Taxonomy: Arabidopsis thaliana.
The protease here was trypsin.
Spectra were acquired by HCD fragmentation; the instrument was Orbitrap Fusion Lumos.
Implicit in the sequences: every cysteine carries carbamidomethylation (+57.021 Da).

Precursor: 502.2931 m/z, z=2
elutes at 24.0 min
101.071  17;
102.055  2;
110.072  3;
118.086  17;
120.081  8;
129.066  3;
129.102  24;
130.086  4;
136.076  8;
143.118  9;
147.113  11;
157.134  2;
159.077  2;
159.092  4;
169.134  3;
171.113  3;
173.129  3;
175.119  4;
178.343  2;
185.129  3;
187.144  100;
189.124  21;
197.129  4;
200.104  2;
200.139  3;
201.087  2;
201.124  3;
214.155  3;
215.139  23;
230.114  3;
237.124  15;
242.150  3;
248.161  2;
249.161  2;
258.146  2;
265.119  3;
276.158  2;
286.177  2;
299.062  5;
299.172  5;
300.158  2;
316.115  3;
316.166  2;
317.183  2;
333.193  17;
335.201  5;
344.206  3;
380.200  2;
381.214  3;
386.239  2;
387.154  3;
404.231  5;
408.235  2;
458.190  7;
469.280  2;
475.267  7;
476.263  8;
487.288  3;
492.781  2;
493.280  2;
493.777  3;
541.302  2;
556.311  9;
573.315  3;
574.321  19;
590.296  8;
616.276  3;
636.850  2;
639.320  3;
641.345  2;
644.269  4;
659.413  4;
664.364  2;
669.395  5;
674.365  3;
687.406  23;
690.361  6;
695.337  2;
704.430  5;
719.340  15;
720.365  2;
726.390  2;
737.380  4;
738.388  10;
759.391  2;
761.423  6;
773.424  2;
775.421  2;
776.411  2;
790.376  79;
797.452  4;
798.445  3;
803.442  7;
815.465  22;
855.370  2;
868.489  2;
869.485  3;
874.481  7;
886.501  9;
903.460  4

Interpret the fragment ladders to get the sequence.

The 2+ precursor at m/z 502.2931 corresponds to a neutral mass of 1002.572 Da.

The y-ion series, read from the C-terminus, with a start of 19.018 (water plus a proton):
y1 118.086: +99.068 = V
y2 189.124: +71.038 = A
y3 317.183: +128.059 = Q
Subtracting the last y ion from MH+: 686.40 = a gap, not read here

We read the b series from the N-terminus, starting from a proton (1.007):
b ion 386.239: +385.232 = a gap, not read here
b ion 487.288: +101.049 = T
b ion 574.321: +87.033 = S
b ion 687.406: +113.085 = L/I
b ion 815.465: +128.059 = Q
b ion 886.501: +71.036 = A
Remainder from the last b ion to MH+ minus water: 99.07 = V

Together the steps give <gap 385.232>TSLQAV, with each open stretch written as its mass. Read L as L or I.

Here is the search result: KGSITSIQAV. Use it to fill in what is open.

385.232 = KGSI (calculated 385.233)
Its calculated mass is 1002.571 Da, and the precursor gives 1002.572.

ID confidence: almost certain
Interpreted peaks:
* 101.07 = imm Q
* 118.09 = y1
* 171.11 = y2-H2O
* 189.12 = y2
* 258.15 = internal GSI
* 299.17 = y3-H2O
* 300.16 = y3-NH3
* 317.18 = y3
* 335.20 = b7-H2O^2
* 344.21 = b7^2
* 386.24 = b4
* 408.24 = b8^2
* 469.28 = b5-H2O
* 487.29 = b5
* 493.78 = p-NH3^2
* 556.31 = b6-H2O
* 574.32 = b6
* 659.41 = a7
* 669.40 = b7-H2O
* 687.41 = b7
* 797.45 = b8-H2O
* 798.45 = b8-NH3
* 815.47 = b8
* 868.49 = b9-H2O
* 886.50 = b9